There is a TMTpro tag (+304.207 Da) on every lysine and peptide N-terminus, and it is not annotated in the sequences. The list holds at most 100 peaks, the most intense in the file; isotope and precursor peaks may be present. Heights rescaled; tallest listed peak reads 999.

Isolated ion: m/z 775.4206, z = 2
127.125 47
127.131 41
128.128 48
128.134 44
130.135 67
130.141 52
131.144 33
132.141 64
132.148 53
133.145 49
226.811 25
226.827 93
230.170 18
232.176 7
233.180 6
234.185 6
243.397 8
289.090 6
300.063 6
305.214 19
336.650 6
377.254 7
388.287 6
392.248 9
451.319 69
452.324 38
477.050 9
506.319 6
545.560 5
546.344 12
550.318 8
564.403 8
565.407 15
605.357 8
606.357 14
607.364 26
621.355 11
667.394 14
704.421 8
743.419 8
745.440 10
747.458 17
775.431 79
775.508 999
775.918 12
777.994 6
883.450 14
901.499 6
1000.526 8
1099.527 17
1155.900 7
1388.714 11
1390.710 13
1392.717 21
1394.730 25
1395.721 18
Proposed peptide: SASAFN[+0.9840]TDK
Estimated confidence: 99%
Formula: C55[13C]14H110N12[15N]4O23; Theoretical neutral mass: 1548.8281 Da; Intensity explained: 31%; Measured neutral mass: 1548.827 Da; Order not fixed by the main ion series: A2-S3, F5-N6, T7-D8
Fragment annotation:
451.319  y1
667.394  y3
1000.526  y6
392.248  b1
550.318  b3
621.355  b4
883.450  b6
1099.527  b8
305.214  intact tag
127.125  tag reporter
127.131  tag reporter
128.128  tag reporter
128.134  tag reporter
130.135  tag reporter
130.141  tag reporter
131.144  tag reporter
132.141  tag reporter
132.148  tag reporter
133.145  tag reporter
452.324  y1 isotope

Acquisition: The peptides come from proteins digested with trypsin. Instrument of acquisition: Orbitrap Fusion Lumos.